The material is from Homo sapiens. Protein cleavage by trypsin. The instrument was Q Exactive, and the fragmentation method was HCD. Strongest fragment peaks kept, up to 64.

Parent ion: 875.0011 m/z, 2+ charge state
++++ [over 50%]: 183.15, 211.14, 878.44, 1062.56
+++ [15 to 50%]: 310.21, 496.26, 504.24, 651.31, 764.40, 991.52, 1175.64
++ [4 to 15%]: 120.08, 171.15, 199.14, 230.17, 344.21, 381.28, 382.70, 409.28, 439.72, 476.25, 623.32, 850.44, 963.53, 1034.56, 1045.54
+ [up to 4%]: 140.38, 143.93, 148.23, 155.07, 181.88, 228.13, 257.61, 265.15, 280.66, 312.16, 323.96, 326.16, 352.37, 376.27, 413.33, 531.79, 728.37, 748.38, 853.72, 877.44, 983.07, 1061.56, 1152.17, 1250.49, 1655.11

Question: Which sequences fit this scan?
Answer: [TMT6plex]-NC[Carbamidomethyl]FLNLAIPIVVF (prob. 0.99)

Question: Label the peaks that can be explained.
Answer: 265.15 is y2 | 344.21 is b1 | 504.24 is b2 | 651.31 is b3 | 764.40 is b4 | 878.44 is b5 | 991.52 is b6 | 1062.56 is b7 | 1175.64 is b8 | 1045.54 is b7-NH3 | 476.25 is a2 | 623.32 is a3 | 850.44 is a5 | 963.53 is a6 | 1034.56 is a7 | 171.15 is internal VV-CO | 183.15 is internal IP-CO | 199.14 is internal VV | 211.14 is internal IP | 228.13 is internal LN | 310.21 is internal PIV | 409.28 is internal PIVV | 120.08 is imm F | 230.17 is tag ion

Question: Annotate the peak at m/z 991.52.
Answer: m/z 991.52 is assigned as b6, that is, the first 6 residues (NCFLNL), charge 1+.